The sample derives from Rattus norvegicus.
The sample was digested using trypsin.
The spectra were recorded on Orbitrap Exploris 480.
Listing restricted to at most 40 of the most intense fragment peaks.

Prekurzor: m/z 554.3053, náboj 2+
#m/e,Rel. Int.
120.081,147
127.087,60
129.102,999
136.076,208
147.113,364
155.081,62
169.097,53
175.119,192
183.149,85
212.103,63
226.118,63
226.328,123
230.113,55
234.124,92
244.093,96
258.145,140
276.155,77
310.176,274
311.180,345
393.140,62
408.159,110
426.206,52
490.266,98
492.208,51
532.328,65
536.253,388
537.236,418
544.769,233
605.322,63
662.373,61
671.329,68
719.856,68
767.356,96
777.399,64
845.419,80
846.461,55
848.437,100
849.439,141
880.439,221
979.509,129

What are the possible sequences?
KVINDYVEK
Confidence: 99%

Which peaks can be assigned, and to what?
y1-H2O 129.102
y1 147.113
y7 880.439
immonium Y 136.076
y2-H2O 258.145
y8 979.509
y6 767.356
y2 276.155
int NDY 393.140
int NDYV 492.208

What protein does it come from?
Alpha-1-antiproteinase (Serpina1, P17475), residues 173 to 181; number of other genes with the same peptide: 1.

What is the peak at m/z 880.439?
At m/z 880.439 the ion is y7, which denotes the last 7 residues (INDYVEK), charge 1+.

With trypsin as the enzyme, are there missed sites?
Uncut after K1; total 1.